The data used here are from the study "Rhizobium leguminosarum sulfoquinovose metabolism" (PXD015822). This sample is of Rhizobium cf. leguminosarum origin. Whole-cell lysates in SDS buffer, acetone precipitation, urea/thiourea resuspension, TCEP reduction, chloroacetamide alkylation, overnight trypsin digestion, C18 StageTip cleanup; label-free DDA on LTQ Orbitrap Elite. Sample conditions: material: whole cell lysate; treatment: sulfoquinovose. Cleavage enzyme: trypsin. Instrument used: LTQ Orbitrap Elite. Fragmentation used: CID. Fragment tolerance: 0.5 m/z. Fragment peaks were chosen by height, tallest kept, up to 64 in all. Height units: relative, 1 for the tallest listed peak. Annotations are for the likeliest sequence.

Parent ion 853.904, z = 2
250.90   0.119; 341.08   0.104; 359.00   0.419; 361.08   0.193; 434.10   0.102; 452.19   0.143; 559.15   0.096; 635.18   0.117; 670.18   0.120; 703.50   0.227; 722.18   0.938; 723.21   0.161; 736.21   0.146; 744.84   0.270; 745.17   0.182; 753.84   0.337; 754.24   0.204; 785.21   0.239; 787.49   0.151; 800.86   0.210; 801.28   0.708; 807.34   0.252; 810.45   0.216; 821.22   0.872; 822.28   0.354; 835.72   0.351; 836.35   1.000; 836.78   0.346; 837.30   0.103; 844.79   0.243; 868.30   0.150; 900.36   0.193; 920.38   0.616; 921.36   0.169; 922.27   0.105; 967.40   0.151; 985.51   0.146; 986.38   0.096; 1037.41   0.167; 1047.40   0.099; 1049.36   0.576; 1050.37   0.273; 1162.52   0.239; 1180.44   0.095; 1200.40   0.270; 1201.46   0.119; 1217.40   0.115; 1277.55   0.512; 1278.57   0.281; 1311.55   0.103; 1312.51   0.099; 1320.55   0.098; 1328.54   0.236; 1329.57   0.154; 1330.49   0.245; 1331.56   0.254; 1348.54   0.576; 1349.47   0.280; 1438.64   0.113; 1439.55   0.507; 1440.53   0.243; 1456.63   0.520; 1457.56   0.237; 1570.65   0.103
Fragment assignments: 359.00 (y3 +PDK) | 559.15 (y5 +SL) | 807.34 (y7 +FT) | 1037.41 (y9 +DD) | 1200.40 (y10 +Y) | 1328.54 (y11 +Q) | 1456.63 (y12 +Q) | 670.18 (b5) | 785.21 (b6 +D) | 900.36 (b7 +D) | 1047.40 (b8 +F) | 1348.54 (b11 +TSL) | 341.08 (y3-H2O) | 1439.55 (y12-NH3) | 361.08 (b3-H2O) | 1217.40 (b10-H2O) | 1330.49 (b11-H2O) | 1331.56 (b11-NH3) | 1320.55 (a11) | 844.79 (p-H2O^2+) | 1201.46 (y10 13C) | 1329.57 (y11 13C) | 1349.47 (b11 13C) | 1440.53 (y12-NH3 13C) | 1457.56 (y12 13C)
Plausible peptides:
1) HLQQYDDFTSLPDK, probability 99%
Modifications: none | Calculated monoisotopic mass: 1705.7948 Da | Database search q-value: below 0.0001 | Observed mass: 1705.793 Da | Order not fixed by the main ion series: H1-L2, S10-L11, P12-K14